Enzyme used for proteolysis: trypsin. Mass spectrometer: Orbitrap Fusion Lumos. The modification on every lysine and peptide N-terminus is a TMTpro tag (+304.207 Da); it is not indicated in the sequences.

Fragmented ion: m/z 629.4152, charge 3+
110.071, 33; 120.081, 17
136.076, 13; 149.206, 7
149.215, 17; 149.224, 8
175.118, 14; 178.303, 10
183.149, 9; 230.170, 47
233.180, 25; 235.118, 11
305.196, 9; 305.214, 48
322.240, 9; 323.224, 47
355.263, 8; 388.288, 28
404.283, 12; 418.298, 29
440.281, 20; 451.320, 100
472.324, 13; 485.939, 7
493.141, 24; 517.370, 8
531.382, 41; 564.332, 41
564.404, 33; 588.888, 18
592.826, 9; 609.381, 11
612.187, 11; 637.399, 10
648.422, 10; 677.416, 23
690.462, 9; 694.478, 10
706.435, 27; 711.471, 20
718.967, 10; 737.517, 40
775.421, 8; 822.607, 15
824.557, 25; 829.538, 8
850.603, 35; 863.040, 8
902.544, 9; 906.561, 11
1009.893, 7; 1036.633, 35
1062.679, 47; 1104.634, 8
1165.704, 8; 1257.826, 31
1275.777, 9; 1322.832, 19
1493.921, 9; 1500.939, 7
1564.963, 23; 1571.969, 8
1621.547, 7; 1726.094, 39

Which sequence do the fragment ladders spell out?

The precursor ion at m/z 629.4152 carries charge 3+, so its neutral mass is 1885.224 Da.

y series (read from the C-terminus; start 19.018, water plus a proton):
y1 451.320: +432.302 = K(+304.21)
y2 564.404: +113.084 = L/I
y3 711.471: +147.067 = F
y4 824.557: +113.086 = L/I
y6 1036.633: +212.076 = perhaps D + P (order unknown)
Step from the final y ion to the whole peptide (MH+): 849.60 = perhaps K(+304.21) + L/I, after taking off the terminal +304.21 (order unknown)

b series read N-terminus first; origin at a proton (1.007):
b1 737.517: +736.510 = K(+304.21) with the terminal +304.21
b2 850.603: +113.086 = L/I
b4 1062.679: +212.076 = perhaps D + P (order unknown)
b6 1322.832: +260.153 = perhaps F + L/I (order unknown)
Gap between the last b ion and the whole peptide (MH+, less water): 545.39 = perhaps K(+304.21) + L/I (order unknown)

These steps get as far as KL<212.076>LFLK, leaving the gaps open. Any L could be I.

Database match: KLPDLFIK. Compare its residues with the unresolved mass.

212.076 = PD (calculated 212.080)
Its calculated mass is 1885.222 Da, and the precursor gives 1885.224.

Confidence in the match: 99%
Fragment annotation: 451.320 = y1+, 564.404 = y2+, 711.471 = y3+, 824.557 = y4+, 1036.633 = y6+, 737.517 = b1+, 850.603 = b2+, 1062.679 = b4+, 1322.832 = b6+, 822.607 = a2+, 120.081 = F immonium, 305.214 = tag ion